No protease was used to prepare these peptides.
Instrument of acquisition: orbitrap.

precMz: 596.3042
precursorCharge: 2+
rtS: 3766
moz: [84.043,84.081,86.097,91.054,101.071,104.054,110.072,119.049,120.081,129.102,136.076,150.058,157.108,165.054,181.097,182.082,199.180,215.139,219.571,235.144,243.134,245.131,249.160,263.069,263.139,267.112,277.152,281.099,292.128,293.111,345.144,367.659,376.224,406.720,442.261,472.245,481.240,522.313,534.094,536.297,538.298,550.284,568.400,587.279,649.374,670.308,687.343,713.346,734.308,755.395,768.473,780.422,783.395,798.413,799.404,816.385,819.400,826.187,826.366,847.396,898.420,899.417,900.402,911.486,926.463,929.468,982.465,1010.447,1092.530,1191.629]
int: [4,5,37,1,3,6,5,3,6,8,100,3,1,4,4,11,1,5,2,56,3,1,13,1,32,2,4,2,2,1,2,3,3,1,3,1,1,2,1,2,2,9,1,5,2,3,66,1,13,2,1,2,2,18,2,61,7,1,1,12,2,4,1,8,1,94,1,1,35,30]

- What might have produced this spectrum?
  VYIEHRLMM
Chance of being right: 99%

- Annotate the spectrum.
  imm. E-H2O 84.043; imm. L/I 86.097; imm. M 104.054; imm. H 110.072; imm. Y 136.076; y1 150.058; internal IE-CO 215.139; a2 235.144; internal IE 243.134; b2-H2O 245.131; internal YI-CO 249.160; b2 263.139; internal YI 277.152; y2 281.099; b3 376.224; internal IEHR 536.297; y4 550.284; y5 687.343; b6-H2O 780.422; y6 816.385; y7 929.468; y8 1092.530

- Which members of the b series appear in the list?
  b2 and b3.

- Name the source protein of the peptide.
  DNA replication licensing factor MCM7 (MCM7, P33993), residues 101 to 109.